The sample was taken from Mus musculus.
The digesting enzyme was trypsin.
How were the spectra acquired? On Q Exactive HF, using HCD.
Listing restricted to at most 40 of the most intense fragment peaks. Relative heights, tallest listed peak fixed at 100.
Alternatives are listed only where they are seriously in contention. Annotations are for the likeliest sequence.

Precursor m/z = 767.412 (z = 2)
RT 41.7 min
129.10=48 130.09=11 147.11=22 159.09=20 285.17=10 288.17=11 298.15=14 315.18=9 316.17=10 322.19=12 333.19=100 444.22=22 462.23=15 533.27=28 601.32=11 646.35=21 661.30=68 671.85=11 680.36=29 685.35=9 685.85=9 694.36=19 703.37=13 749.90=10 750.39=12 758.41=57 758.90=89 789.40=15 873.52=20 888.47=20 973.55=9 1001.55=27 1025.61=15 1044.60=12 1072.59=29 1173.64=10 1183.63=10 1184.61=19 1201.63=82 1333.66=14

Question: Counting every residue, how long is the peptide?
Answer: The peptide has 12 residues.

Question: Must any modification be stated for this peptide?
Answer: Negative.

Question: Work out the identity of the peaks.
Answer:
y1+: 147.11
y2+: 333.19
y3+: 462.23
y4+: 533.27
y5+: 646.35
y7+: 873.52
b2+: 285.17
b5+: 661.30
b6+: 789.40
b7+: 888.47
b8+: 1001.55
b9+: 1072.59
b10+: 1201.63
b10++: 601.32
b11++: 694.36
y1-H2O+: 129.10
y1-NH3+: 130.09
y2-H2O+: 315.18
y2-NH3+: 316.17
y3-H2O+: 444.22
b10-H2O+: 1183.63
b10-NH3+: 1184.61
b11-H2O++: 685.35
b11-NH3++: 685.85
a8+: 973.55
a9+: 1044.60
a10+: 1173.64
parent-H2O++: 758.41
parent-NH3++: 758.90
imm(W): 159.09

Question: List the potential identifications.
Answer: QRNFDKVLAEWK, probability 99%

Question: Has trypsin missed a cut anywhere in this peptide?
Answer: The peptide has 2, after R2 and K6.

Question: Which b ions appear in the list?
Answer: b2, b5, b6, b7, b8, b9, b10 and b11.

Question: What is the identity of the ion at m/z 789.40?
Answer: The annotation at m/z 789.40 is b6+, which stands for the first 6 residues (QRNFDK), charge 1+.